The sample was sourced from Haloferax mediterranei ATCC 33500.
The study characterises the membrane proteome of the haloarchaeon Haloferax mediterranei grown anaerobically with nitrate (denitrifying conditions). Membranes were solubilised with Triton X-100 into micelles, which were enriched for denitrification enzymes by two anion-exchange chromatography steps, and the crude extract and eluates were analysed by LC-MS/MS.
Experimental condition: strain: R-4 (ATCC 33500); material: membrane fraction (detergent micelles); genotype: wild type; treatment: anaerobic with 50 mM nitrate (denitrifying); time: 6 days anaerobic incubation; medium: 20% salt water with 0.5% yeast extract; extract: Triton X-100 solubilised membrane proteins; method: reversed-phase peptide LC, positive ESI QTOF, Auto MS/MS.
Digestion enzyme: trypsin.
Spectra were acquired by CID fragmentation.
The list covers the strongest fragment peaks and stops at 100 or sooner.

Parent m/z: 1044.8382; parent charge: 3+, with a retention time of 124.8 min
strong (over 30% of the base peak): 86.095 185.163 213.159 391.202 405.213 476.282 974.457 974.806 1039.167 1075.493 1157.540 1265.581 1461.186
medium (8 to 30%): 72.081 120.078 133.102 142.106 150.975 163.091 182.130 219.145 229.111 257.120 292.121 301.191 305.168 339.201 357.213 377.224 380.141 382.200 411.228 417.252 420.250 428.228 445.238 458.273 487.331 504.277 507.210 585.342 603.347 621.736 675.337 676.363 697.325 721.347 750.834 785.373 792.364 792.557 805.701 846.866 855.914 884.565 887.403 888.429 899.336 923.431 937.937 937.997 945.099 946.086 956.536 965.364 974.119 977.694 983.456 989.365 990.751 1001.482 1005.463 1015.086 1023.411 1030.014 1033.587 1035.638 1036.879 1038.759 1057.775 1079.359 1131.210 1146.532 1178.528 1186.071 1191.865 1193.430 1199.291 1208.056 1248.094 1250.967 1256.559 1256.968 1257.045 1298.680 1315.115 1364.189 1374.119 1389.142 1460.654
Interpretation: LVSGFVDTPATAAETLVYLATSPDAADVSGR, carrying a calcium ion in place of two protons (+37.947 Da) at an undetermined site
Assignment confidence: 40%
Other contenders: other (prob. 60%)
Neutral mass: 3131.493 Da
Interpreted peaks: imm V 72.08 | imm L/I 86.10 | imm F 120.08 | a(2) 185.16 | b(2) 213.16 | b(4)-H2O 339.20 | b(4) 357.21 | a(5) 476.28 | b(5) 504.28 | b(6)-H2O 585.34 | b(6) 603.35 | y(7) 675.34 | y(9) 887.40 | y(29)+++ 974.12 | y(10) 974.46 | precursor-NH3+++ 1039.17 | y(11) 1075.49 | y(12) 1146.53 | y(23)++ 1157.54 | y(24)++ 1208.06 | y(25)-H2O++ 1256.56 | y(25)-NH3++ 1257.05 | y(25)++ 1265.58 | y(26)++ 1315.12 | y(29)++ 1460.65